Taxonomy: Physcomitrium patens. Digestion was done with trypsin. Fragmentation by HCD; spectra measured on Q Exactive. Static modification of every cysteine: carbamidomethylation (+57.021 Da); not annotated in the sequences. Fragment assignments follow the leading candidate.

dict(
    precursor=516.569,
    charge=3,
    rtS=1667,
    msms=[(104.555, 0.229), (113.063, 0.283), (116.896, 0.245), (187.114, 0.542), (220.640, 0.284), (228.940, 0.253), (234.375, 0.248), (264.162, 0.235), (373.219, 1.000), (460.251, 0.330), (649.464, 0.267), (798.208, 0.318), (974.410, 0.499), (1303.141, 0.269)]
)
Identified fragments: y3 = 373.219; y3^2+ = 187.114; y4 = 460.251; b8 = 974.410
Best candidate: LEREESDDNSPTR (very likely)
Modified residues: none; Monoisotopic mass: 1546.6859 Da; Explained intensity: 47%; Cleavages seen: 3 of 12; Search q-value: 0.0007; Protein: Glucose-6-phosphate 1-dehydrogenase (LOC112275726, A9TFZ3); Location: 145-157; Taxon: Physcomitrium patens; Neutral mass: 1546.685 Da; Order not shown by the fragments: L1-D8, P11-R13